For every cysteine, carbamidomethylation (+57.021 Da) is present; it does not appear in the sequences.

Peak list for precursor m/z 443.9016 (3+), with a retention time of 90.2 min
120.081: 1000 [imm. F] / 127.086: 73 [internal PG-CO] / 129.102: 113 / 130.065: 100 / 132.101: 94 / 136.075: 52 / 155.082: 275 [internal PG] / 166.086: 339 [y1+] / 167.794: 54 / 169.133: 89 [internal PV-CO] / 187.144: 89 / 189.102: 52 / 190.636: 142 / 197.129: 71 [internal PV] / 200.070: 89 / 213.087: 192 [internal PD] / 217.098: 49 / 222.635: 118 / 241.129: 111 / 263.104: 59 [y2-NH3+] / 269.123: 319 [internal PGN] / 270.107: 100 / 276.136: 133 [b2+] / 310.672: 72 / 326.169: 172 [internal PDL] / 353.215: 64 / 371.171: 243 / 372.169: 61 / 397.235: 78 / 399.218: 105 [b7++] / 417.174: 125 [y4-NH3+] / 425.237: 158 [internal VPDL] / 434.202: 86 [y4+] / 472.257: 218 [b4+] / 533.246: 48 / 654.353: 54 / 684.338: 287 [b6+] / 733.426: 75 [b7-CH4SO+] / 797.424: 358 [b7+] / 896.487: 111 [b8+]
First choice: M(ox)KPVPDLVPGNF
Certainty: almost certain, 98%
Chemical formula: C61H96N14O17S
Theoretical neutral mass: 1328.6799 Da
Precursor mass error: +2.3 ppm
Cleavages seen: 6 of 11
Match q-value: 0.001
Protein match: Fibrinogen alpha chain (FGA, P02671)
Organism: Homo sapiens
Termini: one end was not made by the enzyme
Order taken from the database: M1-K2, P3-V4, P5-D6, P9-N11

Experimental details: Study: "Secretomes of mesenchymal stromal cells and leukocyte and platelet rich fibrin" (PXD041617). The sample derives from Homo sapiens. Conditioned media (48 h supplement-free culture or L-PRF), 3 kDa ultrafiltration, BCA assay, 10 µg protein trypsin digested; 0.5 µg peptides on Ultimate 3000 nano-LC with Orbitrap Exploris 480, label-free quantitation. Experimental condition: material: L-PRF conditioned medium; extract: conditioned medium, 3 kDa ultrafiltration. The protease here was trypsin. Method used for fragmentation: HCD.